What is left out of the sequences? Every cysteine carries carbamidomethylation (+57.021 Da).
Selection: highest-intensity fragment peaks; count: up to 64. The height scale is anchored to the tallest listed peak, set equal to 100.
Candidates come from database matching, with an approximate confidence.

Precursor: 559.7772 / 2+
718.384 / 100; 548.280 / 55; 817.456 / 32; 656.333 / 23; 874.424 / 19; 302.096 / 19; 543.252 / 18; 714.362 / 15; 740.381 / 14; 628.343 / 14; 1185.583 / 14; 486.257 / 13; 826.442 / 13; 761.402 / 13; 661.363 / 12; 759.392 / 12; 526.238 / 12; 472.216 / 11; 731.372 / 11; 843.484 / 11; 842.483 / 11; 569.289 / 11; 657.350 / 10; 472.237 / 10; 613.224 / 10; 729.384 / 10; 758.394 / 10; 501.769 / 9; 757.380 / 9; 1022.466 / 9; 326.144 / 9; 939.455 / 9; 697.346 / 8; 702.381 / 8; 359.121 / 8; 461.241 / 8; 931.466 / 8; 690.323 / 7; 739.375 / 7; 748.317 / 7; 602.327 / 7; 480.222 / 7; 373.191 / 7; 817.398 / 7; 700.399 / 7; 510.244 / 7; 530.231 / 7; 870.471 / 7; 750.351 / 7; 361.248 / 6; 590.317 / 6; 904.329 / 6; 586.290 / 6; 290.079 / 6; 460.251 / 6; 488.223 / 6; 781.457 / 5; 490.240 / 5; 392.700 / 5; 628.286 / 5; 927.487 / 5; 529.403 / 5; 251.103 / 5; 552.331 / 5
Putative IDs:
1. DGEVGISATNR (99%)
Elemental formula: C44H75N15O19 | Theoretical neutral mass: 1117.5364 Da | Precursor mass error: +3.1 ppm | Intensity explained: 30% | Backbone bonds with an ion: 5 of 10 | Protein match: Homoaconitase, mitochondrial (lys2, Q9UT74) | Protein's organism: Schizosaccharomyces pombe | Precursor neutral mass: 1117.540 Da | Residues whose order the peaks leave open: D1-E3, A8-R11
Peak annotations: 302.096 (b3); 461.241 (y4); 548.280 (y5); 661.363 (y6); 718.384 (y7); 817.456 (y8)

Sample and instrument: Sample species: Schizosaccharomyces pombe 927. The study identifies translational activators (Cbp7, Cbp8) and partners controlling Cytb and Cox1 synthesis in fission yeast mitochondria. cMyc-tagged Cbp7, Mrh5 and Ppr4 were immunoprecipitated from mitochondrial extracts, with an untagged wild type as control, and co-purifying proteins were identified by LC-MS/MS. The proteins were cleaved with trypsin. Data were collected on timsTOF Pro.